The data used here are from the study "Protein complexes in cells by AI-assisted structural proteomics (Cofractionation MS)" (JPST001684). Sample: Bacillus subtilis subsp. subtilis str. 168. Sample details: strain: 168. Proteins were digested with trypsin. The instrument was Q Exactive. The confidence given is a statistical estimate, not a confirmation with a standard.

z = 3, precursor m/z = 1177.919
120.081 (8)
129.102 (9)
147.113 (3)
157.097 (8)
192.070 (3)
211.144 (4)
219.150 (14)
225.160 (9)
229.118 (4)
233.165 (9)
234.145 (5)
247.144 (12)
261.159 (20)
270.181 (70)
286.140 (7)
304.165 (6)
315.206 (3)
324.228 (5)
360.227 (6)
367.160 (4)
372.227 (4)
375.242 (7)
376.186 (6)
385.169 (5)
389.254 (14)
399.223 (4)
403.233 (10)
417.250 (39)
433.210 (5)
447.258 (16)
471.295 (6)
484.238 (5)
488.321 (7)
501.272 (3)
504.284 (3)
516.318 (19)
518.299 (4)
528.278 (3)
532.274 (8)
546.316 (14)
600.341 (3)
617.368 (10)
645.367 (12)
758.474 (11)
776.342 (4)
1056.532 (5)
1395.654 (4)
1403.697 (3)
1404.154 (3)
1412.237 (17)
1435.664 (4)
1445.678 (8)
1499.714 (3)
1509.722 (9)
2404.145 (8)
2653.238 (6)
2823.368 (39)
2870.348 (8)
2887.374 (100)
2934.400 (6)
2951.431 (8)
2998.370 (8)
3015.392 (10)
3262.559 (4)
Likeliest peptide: GVIFVEPGTEVYEGM[+15.9949]IVGEHNRDNDLVVNVSK
Match confidence: probable, 90%
Alternative assignments: none found
PTMs: oxidation on M15
Chemical formula: C154H243N41O52S
Intensity explained: 76%
Cleavages seen: 14 of 31
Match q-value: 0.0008
Protein: Large ribosomal subunit assembly factor BipA (bipA, O07631)
Neutral mass: 3530.735 Da
Residues the ladder does not order: G1-V2, G8-V11, Y12-E13, G14-D25, N29-V30
Fragment annotation:
imm F	120.081
a(2)	129.102
y(1)	147.113
b(2)	157.097
int FV-CO	219.150
int VE	229.118
int IF-CO	233.165
y(2)	234.145
int FV	247.144
int IF	261.159
b(3)	270.181
int VGE	286.140
y(3)-H2O	315.206
int VIF	360.227
int FVE	376.186
int EPGT	385.169
a(4)	389.254
int IVGE	399.223
b(4)	417.250
y(4)	447.258
int PGTEV	484.238
a(5)	488.321
b(5)	516.318
y(5)	546.316
a(6)	617.368
b(6)	645.367
y(7)	758.474
y(19) 2+	1056.532
y(25) 2+	1395.654
b(26)-NH3 2+	1435.664
y(27)-H2O 2+	1499.714
y(21)	2404.145
b(26)-CH4SO	2823.368
b(26)-NH3	2870.348
b(26)	2887.374
y(27)-H2O	2998.370
y(29)	3262.559